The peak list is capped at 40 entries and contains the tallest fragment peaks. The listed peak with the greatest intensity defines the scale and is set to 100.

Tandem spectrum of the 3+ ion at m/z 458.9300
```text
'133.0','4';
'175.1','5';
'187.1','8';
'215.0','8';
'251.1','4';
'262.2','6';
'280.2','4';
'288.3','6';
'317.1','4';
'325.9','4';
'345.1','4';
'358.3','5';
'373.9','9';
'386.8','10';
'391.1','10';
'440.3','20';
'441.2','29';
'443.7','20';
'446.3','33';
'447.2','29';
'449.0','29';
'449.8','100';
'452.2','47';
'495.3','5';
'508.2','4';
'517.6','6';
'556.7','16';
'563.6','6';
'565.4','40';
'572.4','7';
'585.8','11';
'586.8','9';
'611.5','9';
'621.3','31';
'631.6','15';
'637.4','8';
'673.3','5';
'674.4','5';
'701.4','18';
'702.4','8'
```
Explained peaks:
495.3	y4
443.7	y8^2
565.4	y10^2 +QD
631.6	y11^2 +K[+4.0251]
621.3	b5
441.2	b8^2 +GSD
Proposed sequence: LK[+4.0251]QDK[+4.0251]GSDASWK[+4.0251]
Estimated probability: 0.98
PTMs: a SILAC label on K2, a SILAC label on K5 and a SILAC label on K12
Bonds covered: 5 of 11
Protein: H/ACA ribonucleoprotein complex non-core subunit NAF1 (NAF1, Q96HR8)
Position in protein: 291-302

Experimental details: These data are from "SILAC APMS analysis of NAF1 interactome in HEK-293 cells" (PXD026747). In terms of species, the sample is from Homo sapiens. Recorded for this sample: strain: Flp-In T-REx 293; material: cells; time: 3 h induction. The peptides result from digestion with trypsin. The instrument used was LTQ Orbitrap Elite. Fragments were measured at unit resolution, so match them within 0.5 m/z.